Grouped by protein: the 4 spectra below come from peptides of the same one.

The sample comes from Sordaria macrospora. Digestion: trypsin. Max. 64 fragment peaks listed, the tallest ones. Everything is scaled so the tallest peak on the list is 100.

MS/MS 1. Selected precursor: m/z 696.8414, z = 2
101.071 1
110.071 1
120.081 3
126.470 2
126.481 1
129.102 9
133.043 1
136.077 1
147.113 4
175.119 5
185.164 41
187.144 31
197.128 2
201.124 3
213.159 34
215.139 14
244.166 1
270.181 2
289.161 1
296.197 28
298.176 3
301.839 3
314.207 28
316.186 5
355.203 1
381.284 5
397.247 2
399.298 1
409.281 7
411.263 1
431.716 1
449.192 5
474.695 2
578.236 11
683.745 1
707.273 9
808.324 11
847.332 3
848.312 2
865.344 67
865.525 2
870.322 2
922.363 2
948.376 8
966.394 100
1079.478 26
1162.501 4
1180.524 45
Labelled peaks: 175.12 y1, 289.16 y2, 449.19 y3, 578.24 y4, 707.27 y5, 808.32 y6, 865.34 y7, 966.39 y8, 1079.48 y9, 1180.52 y10, 213.16 b2, 314.21 b3, 847.33 y7-H2O, 848.31 y7-NH3, 948.38 y8-H2O, 474.70 y8-H2O²⁺, 296.20 b3-H2O, 409.28 b4-H2O, 185.16 a2, 187.14 int(TI-CO), 197.13 int(TI-H2O), 201.12 int(VT), 215.14 int(TI), 298.18 int(TIT-H2O), 316.19 int(TIT), 133.04 Imm-C(cam)
What it could be:
  LVTITGTEEC[Carbamidomethyl]NR [99%]

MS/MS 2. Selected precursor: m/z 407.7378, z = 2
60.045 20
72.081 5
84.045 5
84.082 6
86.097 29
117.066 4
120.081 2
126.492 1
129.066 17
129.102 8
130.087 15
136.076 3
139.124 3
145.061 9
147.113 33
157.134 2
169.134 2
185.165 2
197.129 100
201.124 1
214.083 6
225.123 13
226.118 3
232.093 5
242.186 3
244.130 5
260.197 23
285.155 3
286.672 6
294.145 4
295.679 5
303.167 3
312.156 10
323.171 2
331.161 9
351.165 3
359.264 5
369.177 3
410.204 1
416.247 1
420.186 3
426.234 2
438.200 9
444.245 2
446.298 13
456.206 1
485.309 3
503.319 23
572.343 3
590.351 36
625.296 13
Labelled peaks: 147.11 y1, 260.20 y2, 359.26 y3, 446.30 y4, 503.32 y5, 590.35 y6, 295.68 y6²⁺, 225.12 b2, 312.16 b3, 369.18 b4, 456.21 b5, 129.10 y1-H2O, 130.09 y1-NH3, 242.19 y2-H2O, 485.31 y5-H2O, 572.34 y6-H2O, 286.67 y6-H2O²⁺, 294.15 b3-H2O, 351.17 b4-H2O, 438.20 b5-H2O, 84.05 a1, 197.13 a2, 117.07 int(SG-CO), 145.06 int(SG), 201.12 int(IS), 214.08 int(SGS-H2O), 226.12 int(GSV-H2O), 232.09 int(SGS), 244.13 int(GSV), 331.16 int(SGSV), 60.05 Imm-S, 72.08 Imm-V, 84.08 Imm-K-NH3, 86.10 Imm-L/I
What it could be:
  [Gln->pyro-Glu]-QISGSVIK [99%]

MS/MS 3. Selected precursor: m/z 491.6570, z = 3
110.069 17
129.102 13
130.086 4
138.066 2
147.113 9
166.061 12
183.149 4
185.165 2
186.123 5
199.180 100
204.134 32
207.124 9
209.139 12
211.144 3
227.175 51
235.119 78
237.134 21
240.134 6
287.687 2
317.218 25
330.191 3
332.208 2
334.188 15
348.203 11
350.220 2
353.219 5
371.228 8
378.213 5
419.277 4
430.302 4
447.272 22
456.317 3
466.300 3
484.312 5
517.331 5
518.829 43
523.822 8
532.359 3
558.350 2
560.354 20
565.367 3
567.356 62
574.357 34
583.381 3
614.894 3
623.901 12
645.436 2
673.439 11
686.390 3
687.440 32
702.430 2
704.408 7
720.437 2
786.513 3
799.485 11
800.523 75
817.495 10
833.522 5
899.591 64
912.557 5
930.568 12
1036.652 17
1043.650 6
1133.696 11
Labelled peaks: 147.11 y1, 204.13 y2, 317.22 y3, 430.30 y4, 517.33 y5, 574.36 y6, 687.44 y7, 800.52 y8, 1036.65 y10, 518.83 y10²⁺, 1133.70 y11, 567.36 y11²⁺, 623.90 y12²⁺, 227.18 b2, 287.69 b5²⁺, 673.44 b6, 1043.65 b10, 129.10 y1-H2O, 130.09 y1-NH3, 186.12 y2-H2O, 558.35 y11-H2O²⁺, 614.89 y12-H2O²⁺, 199.18 a2, 183.15 int(IP-CO), 207.12 int(PH-CO), 209.14 int(HV-CO), 211.14 int(IP), 235.12 int(PH), 237.13 int(HV), 334.19 int(PHV), 348.20 int(IPH), 350.22 int(HVL), 371.23 int(LIGS), 447.27 int(IPHV), 560.35 int(PHVLI)
What it could be:
  LLIPHVLIGSIIGK [99%]

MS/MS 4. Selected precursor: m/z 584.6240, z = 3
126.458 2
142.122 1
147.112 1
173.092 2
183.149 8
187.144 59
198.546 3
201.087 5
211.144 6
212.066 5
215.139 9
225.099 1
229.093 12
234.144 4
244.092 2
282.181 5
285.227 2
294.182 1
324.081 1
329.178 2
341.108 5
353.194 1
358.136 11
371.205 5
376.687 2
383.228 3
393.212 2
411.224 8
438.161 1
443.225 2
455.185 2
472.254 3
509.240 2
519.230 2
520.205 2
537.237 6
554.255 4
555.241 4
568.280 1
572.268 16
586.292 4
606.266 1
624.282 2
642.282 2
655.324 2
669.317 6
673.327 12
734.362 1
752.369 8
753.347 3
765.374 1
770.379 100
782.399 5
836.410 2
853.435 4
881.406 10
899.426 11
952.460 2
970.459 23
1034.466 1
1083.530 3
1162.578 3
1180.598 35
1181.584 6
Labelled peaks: 147.11 y1, 234.14 y2, 371.21 y3, 472.25 y4, 586.29 y5, 673.33 y6, 770.38 y7, 899.43 y8, 970.46 y9, 1083.53 y10, 1180.60 y11, 655.32 y12²⁺, 215.14 b2, 329.18 b3, 443.23 b4, 572.27 b5, 669.32 b6, 782.40 b7, 853.44 b8, 353.19 y3-H2O, 568.28 y5-H2O, 752.37 y7-H2O, 753.35 y7-NH3, 376.69 y7-H2O²⁺, 881.41 y8-H2O, 952.46 y9-H2O, 1162.58 y11-H2O, 554.26 b5-H2O, 555.24 b5-NH3, 765.37 b7-NH3, 836.41 b8-NH3, 187.14 a2, 173.09 int(AE-CO), 183.15 int(PL-CO), 201.09 int(AE), 211.14 int(PL), 225.10 int(HS), 229.09 int(NN), 244.09 int(NE), 282.18 int(PLA), 358.14 int(NNE), 411.22 int(EPLA)
What it could be:
  TLNNEPLAEPSNTHSK [99%]

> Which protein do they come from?
K Homology domain-containing protein (SMACR_04885, A0A8S8ZYY1).

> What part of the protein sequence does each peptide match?
TLNNEPLAEPSNTHSK (191-206), LLIPHVLIGSIIGK (212-225), QISGSVIK (434-441), LVTITGTEECNR (453-464).

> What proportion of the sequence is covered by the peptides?
10% of the sequence (50 out of 481 residues).